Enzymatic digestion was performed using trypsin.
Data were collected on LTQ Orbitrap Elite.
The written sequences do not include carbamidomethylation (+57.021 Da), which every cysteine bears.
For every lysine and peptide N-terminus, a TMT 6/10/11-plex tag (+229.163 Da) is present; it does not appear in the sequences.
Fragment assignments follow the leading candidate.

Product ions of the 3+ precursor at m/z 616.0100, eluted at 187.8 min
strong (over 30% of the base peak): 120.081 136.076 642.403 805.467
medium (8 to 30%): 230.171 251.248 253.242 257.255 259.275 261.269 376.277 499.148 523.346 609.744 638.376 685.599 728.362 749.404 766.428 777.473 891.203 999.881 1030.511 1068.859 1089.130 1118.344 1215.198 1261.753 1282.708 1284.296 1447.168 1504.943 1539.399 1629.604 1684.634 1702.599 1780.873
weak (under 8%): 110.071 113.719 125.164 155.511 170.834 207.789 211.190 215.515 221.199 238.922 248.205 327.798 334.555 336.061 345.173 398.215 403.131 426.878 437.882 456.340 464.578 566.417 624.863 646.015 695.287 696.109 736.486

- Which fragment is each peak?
  376.277 = y1 +K, 523.346 = y2 +F, 638.376 = y3 +D, 766.428 = y4 +Q, 456.340 = b2 +IL, 642.403 = b4 +AD, 805.467 = b5 +Y, 749.404 = y4-NH3, 777.473 = a5, 120.081 = F immonium, 136.076 = Y immonium, 230.171 = intact tag

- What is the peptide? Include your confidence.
  ILADYFQQDFK (99%)

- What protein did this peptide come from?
  Heat shock 70kDa protein 4 (MGAL_10B001456, A0A8B6HQH7), residues 240 to 250; the same sequence is also encoded elsewhere (other genes: 1).

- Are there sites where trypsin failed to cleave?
  Zero missed sites.

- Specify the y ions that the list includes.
  y1, y2, y3 and y4.